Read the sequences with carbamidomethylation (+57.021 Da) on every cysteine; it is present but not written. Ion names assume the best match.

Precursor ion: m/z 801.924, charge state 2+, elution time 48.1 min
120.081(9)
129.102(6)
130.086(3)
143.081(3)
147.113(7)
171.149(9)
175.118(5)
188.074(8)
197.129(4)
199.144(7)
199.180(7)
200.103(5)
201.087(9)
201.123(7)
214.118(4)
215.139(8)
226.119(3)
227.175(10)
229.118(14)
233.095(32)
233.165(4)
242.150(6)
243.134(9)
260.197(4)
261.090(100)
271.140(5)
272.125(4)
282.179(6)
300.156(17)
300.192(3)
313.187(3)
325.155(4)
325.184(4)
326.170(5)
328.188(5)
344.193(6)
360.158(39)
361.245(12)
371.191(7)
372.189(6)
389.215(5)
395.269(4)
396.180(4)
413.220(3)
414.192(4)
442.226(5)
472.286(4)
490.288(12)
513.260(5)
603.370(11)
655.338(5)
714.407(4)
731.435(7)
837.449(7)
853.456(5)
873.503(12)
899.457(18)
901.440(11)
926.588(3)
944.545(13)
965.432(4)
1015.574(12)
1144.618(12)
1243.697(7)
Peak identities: 129.102 = y1-H2O; 130.086 = y1-NH3; 143.081 = internal AA; 147.113 = y1; 171.149 = internal VV-CO; 197.129 = internal TL-H2O; 199.144 = internal VV; 200.103 = internal AQ; 201.087 = internal EA; 201.123 = internal EV-CO; 214.118 = internal AAA; 215.139 = internal TL; 229.118 = internal EV; 233.095 = a2; 242.150 = internal QL; 243.134 = internal LE; 260.197 = y2; 261.090 = b2; 271.140 = internal AAQ; 272.125 = internal EAA; 300.156 = internal VEA; 313.187 = internal AQL; 328.188 = internal EVV; 360.158 = b3; 361.245 = y3; 371.191 = internal QLE; 442.226 = internal AQLE; 490.288 = y4; 603.370 = y5; 714.407 = y6-NH3; 731.435 = y6; 873.503 = y8; 944.545 = y9; 1015.574 = y10; 1144.618 = y11; 1243.697 = y12
Best match: MEVVEAAAAQLETLK, probability 99%
Chemical formula: C69H119N17O24S; Calculated monoisotopic mass: 1601.8335 Da; Observed mass: 1601.833 Da

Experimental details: Sample conditions: run type: standard. Fragmentation mode: HCD. Source: synthetic peptides.